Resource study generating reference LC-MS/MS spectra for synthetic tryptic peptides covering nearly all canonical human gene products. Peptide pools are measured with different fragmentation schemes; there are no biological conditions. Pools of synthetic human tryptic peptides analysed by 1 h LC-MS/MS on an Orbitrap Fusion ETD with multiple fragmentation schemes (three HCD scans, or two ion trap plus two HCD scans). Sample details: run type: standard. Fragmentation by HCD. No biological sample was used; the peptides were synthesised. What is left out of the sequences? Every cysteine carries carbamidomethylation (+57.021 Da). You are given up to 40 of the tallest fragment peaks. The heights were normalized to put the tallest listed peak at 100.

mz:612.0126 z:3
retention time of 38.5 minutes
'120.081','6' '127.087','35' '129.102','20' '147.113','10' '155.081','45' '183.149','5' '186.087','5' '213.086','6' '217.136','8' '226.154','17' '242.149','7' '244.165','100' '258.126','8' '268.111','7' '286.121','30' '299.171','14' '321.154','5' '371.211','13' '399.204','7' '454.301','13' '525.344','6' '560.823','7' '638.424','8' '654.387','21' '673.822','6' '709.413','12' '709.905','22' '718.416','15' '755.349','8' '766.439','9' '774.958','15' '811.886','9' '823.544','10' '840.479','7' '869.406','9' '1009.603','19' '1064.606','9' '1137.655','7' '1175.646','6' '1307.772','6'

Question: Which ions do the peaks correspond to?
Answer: y1+ +K (147.113), y2+ +P (244.165), y4+ +PI (454.301), y5+ +A (525.344), y6+ +L (638.424), y8+ +GK (823.544), y10+ +GE (1009.603), y11+ +Q (1137.655), y13+ +GL (1307.772), y13++ (654.387), y14++ +Q (718.416), y15++ +L (774.958), y16++ +M (840.479), b2+ +GP (155.081), b3+ +M (286.121), b4+ +L (399.204), y1-H2O+ (129.102), y2-H2O+ (226.154), y11-NH3++ (560.823), y14-H2O++ (709.413), y14-NH3++ (709.905), y15-NH3++ (766.439), b3-H2O+ (268.111), a2+ (127.087), a3+ (258.126), a4+ (371.211), internal QG (186.087), internal LQ (242.149), internal LQG (299.171)

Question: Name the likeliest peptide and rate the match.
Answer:
- GPMLQGLQGEGKLAPIPK (confident)

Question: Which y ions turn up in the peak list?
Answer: y1, y2, y4, y5, y6, y8, y10, y11, y13, y14, y15 and y16.

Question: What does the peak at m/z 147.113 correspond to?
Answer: The peak at m/z 147.113 is y1+: the last residue (K), charge 1+.